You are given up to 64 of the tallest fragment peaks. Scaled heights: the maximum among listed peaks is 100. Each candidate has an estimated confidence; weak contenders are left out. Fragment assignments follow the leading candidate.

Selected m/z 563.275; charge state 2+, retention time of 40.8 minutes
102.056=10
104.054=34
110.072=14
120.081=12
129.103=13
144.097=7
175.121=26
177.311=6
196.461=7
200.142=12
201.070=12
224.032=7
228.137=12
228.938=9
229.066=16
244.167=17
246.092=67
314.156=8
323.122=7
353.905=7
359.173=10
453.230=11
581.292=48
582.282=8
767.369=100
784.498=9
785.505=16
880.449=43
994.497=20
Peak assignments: 104.054 (M immonium), 120.081 (F immonium), 175.121 (y1), 200.142 (internal NI-28), 228.137 (internal NI), 229.066 (b2-17), 246.092 (b2), 359.173 (b3), 453.230 (y3), 581.292 (y4), 767.369 (y5), 880.449 (y6), 994.497 (y7)
Proposed peptide: MNIWQMFR
Probability: 99%
Monoisotopic mass: 1124.5259 Da | Share of listed intensity explained: 72% | Backbone bonds with an ion: 6 of 7 | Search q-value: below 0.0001 | Measured neutral mass: 1124.535 Da | Order not fixed by the main ion series: M6-F7

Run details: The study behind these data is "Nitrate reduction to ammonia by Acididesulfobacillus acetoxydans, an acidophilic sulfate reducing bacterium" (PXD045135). The sample under study is from Acididesulfobacillus acetoxydans. Experimental condition: strain: DSM 29876; material: cells; medium: anoxic basal medium with glycerol and yeast extract; time: mid-exponential phase; treatment: nitrate as electron acceptor (20 mM nitrate). Enzyme used for proteolysis: trypsin. The fragmentation method was HCD, and the measurements were made on Orbitrap Exploris 480.